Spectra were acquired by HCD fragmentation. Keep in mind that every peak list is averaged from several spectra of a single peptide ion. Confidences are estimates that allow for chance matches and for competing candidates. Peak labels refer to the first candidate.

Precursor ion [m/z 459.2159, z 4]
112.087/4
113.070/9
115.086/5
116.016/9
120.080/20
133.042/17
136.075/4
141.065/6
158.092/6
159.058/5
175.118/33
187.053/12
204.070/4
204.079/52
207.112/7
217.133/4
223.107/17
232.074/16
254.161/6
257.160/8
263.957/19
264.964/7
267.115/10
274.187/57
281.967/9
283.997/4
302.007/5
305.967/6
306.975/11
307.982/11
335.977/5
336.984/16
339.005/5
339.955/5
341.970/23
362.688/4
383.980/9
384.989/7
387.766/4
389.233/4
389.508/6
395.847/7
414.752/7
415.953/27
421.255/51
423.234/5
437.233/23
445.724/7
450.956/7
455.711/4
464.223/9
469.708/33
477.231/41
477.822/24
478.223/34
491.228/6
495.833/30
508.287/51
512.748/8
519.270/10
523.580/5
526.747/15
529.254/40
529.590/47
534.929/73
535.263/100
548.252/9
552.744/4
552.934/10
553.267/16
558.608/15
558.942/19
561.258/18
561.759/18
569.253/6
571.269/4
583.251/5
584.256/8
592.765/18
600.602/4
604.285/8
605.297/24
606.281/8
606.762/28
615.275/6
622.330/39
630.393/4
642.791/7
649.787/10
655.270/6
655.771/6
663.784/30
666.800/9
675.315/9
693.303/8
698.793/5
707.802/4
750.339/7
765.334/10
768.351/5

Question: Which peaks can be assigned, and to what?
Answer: {"175.12": "y_1 +R", "274.19": "y_2 +V", "421.26": "y_3 +F", "508.29": "y_4 +S", "622.33": "y_5 +N", "675.32": "y_11^2", "534.93": "y_13^3 +PR", "558.61": "y_14^3 +A", "232.07": "b_2 +C[Carbamidomethyl]A", "478.22": "b_8^2", "526.75": "b_9^2 +P", "606.76": "b_10^2 +C[Carbamidomethyl]", "663.78": "b_11^2 +N", "158.09": "y_1-17", "257.16": "y_2-17", "605.30": "y_5-17", "765.33": "y_6-17", "666.80": "y_11-17^2", "469.71": "b_8-17^2", "655.27": "b_11-17^2", "698.79": "b_12-17^2", "133.04": "a_1", "204.08": "a_2", "254.16": "internal PR", "112.09": "Imm-R-17", "120.08": "Imm-F", "535.26": "y_13^3+i", "558.94": "y_14^3+i", "655.77": "b_11-17^2+i"}

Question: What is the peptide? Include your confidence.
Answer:
* C[Carbamidomethyl]APRPRC[Carbamidomethyl]GPC[Carbamidomethyl]NSFVR 99%

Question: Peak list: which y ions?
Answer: y1, y2, y3, y4, y5, y11, y13 and y14.

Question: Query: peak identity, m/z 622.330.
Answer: At m/z 622.330 the ion is y_5, which denotes the last 5 residues (NSFVR), charge 1+.

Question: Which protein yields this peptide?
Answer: Keratin, type I cuticular Ha1 (KRT31, Q15323), residues 402 to 416.